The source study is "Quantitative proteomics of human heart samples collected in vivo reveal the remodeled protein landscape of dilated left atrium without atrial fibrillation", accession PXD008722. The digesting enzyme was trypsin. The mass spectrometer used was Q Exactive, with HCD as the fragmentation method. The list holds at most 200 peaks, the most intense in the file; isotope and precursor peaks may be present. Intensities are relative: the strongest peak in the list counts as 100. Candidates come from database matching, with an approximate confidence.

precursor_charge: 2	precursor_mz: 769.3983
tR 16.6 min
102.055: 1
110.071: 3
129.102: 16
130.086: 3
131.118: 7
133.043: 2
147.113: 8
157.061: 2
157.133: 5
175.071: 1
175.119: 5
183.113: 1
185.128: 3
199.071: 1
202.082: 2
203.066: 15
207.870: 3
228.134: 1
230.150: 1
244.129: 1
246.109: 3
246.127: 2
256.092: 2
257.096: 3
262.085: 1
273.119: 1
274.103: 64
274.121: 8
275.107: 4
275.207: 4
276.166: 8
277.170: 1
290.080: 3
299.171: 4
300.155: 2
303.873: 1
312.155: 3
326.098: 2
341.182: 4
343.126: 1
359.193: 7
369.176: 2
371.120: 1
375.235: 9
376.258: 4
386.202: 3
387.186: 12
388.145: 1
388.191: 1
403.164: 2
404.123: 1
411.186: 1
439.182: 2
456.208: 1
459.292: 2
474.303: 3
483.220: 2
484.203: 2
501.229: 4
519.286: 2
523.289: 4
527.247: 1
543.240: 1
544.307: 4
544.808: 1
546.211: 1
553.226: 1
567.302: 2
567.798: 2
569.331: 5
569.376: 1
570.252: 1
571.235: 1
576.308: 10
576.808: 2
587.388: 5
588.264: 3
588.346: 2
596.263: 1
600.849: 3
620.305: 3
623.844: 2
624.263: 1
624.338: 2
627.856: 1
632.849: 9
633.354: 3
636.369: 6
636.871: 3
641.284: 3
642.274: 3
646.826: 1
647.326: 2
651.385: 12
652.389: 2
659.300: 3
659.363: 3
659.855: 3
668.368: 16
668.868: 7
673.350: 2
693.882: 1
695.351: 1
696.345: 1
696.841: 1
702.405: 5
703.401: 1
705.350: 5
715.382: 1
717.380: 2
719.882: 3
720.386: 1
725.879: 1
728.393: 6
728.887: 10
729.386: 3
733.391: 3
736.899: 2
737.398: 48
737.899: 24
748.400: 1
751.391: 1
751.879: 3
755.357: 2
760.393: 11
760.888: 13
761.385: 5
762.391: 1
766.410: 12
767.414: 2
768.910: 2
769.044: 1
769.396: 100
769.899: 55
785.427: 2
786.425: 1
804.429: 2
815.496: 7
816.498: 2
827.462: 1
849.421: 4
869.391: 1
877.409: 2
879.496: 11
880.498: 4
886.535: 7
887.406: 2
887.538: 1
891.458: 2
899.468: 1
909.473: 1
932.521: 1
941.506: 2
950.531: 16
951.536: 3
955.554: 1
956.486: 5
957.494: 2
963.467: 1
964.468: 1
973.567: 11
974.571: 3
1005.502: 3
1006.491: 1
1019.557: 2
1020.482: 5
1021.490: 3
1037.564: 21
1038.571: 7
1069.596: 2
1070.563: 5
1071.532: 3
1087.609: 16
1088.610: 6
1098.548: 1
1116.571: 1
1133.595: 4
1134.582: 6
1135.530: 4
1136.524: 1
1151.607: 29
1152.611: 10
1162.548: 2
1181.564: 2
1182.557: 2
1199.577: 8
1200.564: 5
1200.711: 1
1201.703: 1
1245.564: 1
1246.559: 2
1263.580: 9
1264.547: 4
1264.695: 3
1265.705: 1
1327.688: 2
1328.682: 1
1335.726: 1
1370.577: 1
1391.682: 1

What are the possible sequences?
SDALNSAIDKM(+15.99)TKK 0.99

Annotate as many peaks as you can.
[(129.10, "y1-H2O"), (130.09, "y1-NH3"), (147.11, "y1"), (157.13, "internal-AL-CO"), (175.07, "a2"), (185.13, "internal-AL"), (202.08, "internal-NS"), (203.07, "b2"), (228.13, "internal-LN"), (230.15, "internal-TK"), (244.13, "internal-DK"), (246.11, "a3"), (256.09, "b3-H2O"), (273.12, "internal-NSA"), (274.10, "b3"), (275.11, "b3 isotope"), (275.21, "y2"), (299.17, "internal-ALN"), (300.16, "internal-DAL"), (359.19, "a4"), (369.18, "b4-H2O"), (376.26, "y3"), (386.20, "internal-ALNS"), (387.19, "b4"), (388.19, "b4 isotope"), (459.29, "y4-CH4SO"), (483.22, "b5-H2O"), (484.20, "b5-NH3"), (501.23, "b5"), (519.29, "y9++"), (523.29, "y4"), (544.31, "y10-CH4SO++"), (544.81, "y10-CH4SO++ isotope"), (567.30, "y10-H2O++"), (567.80, "y10-NH3++"), (570.25, "b6-H2O"), (571.24, "b6-NH3"), (576.31, "y10++"), (576.81, "y10++ isotope"), (587.39, "y5-CH4SO"), (588.26, "b6"), (600.85, "y11-CH4SO++"), (623.84, "y11-H2O++"), (624.34, "y11-NH3++"), (632.85, "y11++"), (633.35, "y11++ isotope"), (636.37, "y12-CH4SO++"), (636.87, "y12-CH4SO++ isotope"), (641.28, "b7-H2O"), (642.27, "b7-NH3"), (651.39, "y5"), (652.39, "y5 isotope"), (659.30, "b7"), (659.36, "y12-H2O++"), (659.86, "y12-NH3++"), (668.37, "y12++"), (668.87, "y12++ isotope"), (693.88, "y13-CH4SO++"), (696.35, "b13++"), (696.84, "b13++ isotope"), (725.88, "y13++"), (737.40, "p-CH4SO++"), (737.90, "p-CH4SO++ isotope"), (748.40, "y6-H2O"), (755.36, "b8-NH3"), (760.39, "p-H2O++"), (760.89, "p-NH3++"), (761.39, "p-NH3++ isotope"), (766.41, "y6"), (767.41, "y6 isotope"), (769.40, "p++"), (769.90, "p++ isotope"), (815.50, "y7-CH4SO"), (816.50, "y7-CH4SO isotope"), (869.39, "b9-H2O"), (879.50, "y7"), (880.50, "y7 isotope"), (886.54, "y8-CH4SO"), (887.41, "b9"), (887.54, "y8-CH4SO isotope"), (932.52, "y8-H2O"), (950.53, "y8"), (951.54, "y8 isotope"), (973.57, "y9-CH4SO"), (974.57, "y9-CH4SO isotope"), (1019.56, "y9-H2O"), (1037.56, "y9"), (1038.57, "y9 isotope"), (1087.61, "y10-CH4SO"), (1088.61, "y10-CH4SO isotope"), (1098.55, "b11-CH4SO"), (1133.60, "y10-H2O"), (1134.58, "y10-NH3"), (1151.61, "y10"), (1152.61, "y10 isotope"), (1162.55, "b11"), (1246.56, "b12-NH3"), (1263.58, "b12"), (1264.70, "y11"), (1265.71, "y11 isotope"), (1327.69, "b13-CH4SO"), (1328.68, "b13-CH4SO isotope"), (1335.73, "y12"), (1391.68, "b13")]

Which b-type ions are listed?
b2, b3, b4, b5, b6, b7, b9, b11, b12 and b13.

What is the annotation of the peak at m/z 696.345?
The peak at m/z 696.345 is assigned to b13++, which represents the first 13 residues (SDALNSAIDKMTK), charge 2+.